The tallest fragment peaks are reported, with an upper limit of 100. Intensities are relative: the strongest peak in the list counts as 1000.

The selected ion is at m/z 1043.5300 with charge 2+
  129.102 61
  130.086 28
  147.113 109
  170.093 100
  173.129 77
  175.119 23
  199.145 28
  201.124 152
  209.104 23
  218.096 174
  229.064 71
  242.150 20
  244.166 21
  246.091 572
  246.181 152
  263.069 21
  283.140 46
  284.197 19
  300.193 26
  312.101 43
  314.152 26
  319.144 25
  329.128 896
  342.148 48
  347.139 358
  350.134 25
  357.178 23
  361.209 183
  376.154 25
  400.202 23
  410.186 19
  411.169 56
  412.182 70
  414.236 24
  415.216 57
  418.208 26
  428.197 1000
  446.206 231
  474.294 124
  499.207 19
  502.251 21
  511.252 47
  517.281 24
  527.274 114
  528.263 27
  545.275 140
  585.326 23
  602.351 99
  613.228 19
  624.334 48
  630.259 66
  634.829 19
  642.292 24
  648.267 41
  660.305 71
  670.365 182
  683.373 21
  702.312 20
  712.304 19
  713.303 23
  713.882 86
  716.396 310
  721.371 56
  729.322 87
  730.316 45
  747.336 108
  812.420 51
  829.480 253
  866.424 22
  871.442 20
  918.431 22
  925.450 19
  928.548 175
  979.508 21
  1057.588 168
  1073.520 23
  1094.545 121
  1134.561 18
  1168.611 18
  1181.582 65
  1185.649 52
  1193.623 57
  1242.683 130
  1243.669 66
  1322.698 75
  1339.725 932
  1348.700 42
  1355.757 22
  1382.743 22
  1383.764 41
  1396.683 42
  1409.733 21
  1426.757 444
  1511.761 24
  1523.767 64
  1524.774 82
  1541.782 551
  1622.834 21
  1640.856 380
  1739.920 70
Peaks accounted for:
- 147.113: y1 +K
- 246.181: y2 +V
- 361.209: y3 +D
- 474.294: y4 +L
- 602.351: y5 +Q
- 716.396: y6 +N
- 829.480: y7 +L
- 928.548: y8 +V
- 1057.588: y9 +E
- 1185.649: y10 +Q
- 1339.725: y12 +PG
- 670.365: y12(2+)
- 1426.757: y13 +S
- 713.882: y13(2+)
- 1541.782: y14 +D
- 1640.856: y15 +V
- 1739.920: y16 +V
- 246.091: b2 +NM
- 347.139: b3 +T
- 446.206: b4 +V
- 545.275: b5 +V
- 660.305: b6 +D
- 747.336: b7 +S
- 129.102: y1-H2O
- 130.086: y1-NH3
- 585.326: y5-NH3
- 1322.698: y12-NH3
- 1409.733: y13-NH3
- 1523.767: y14-H2O
- 1622.834: y15-H2O
- 812.420: y15-NH3(2+)
- 229.064: b2-NH3
- 329.128: b3-H2O
- 428.197: b4-H2O
- 642.292: b6-H2O
- 729.322: b7-H2O
- 730.316: b7-NH3
- 218.096: a2
- 319.144: a3
- 517.281: a5
- 173.129: int(TV-CO)
- 199.145: int(VV)
- 201.124: int(TV)
- 242.150: int(QL)
- 283.140: int(PGQ)
- 300.193: int(TVV)
- 357.178: int(QEV)
- 412.182: int(PGQE)
- 415.216: int(TVVD)
- 511.252: int(PGQEV)
- 624.334: int(PGQEVL)
- 1524.774: y14-H2O 13C
Matches:
* NMTVVDSPGQEVLNQLDVK 99%
Modified residues: none
Formula: C88H148N24O32S
Calculated mass: 2085.0412 Da
Precursor error: +2.0 ppm
Explained intensity: 84%
Organism: Homo sapiens
Order not shown by the fragments: N1-M2, P8-G9

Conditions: The sample comes from Homo sapiens. The fragments were produced by HCD.